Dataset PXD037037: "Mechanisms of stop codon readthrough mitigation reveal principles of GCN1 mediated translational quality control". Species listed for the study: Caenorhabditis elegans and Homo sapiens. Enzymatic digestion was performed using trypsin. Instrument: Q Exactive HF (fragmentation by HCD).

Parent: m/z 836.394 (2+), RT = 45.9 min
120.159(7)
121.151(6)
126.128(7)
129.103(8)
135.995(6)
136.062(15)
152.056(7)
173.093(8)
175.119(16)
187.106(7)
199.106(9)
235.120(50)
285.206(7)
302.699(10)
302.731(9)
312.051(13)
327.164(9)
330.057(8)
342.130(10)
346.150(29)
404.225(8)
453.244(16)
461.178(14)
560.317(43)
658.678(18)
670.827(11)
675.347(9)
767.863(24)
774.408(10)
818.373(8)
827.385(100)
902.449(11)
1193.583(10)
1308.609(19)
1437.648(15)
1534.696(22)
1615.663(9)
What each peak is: 173.09 = internal TA, 175.12 = y1, 235.12 = b2, 342.13 = internal PED, 346.15 = b3-H2O, 404.23 = y4, 461.18 = b4-H2O, 560.32 = y6, 675.35 = y7, 767.86 = y14(2+), 774.41 = y8, 827.39 = precursor-H2O(2+), 1193.58 = y11, 1308.61 = y12, 1437.65 = y13, 1534.70 = y14
Peptide: HPEDYQQVDGVTAGR
How sure: 0.99
Lower-ranked matches: n/a
PTMs: none
Chemical formula: C70H106N22O26
Explained intensity: 66%
Cleavages seen: 9 of 14
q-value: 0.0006
Protein match: Ral GTPase-activating protein subunit alpha/beta N-terminal domain-containing protein (hgap-2, A0A1I6CM66)
Residues: 797-811
Protein's organism: Caenorhabditis elegans
Neutral mass: 1670.773 Da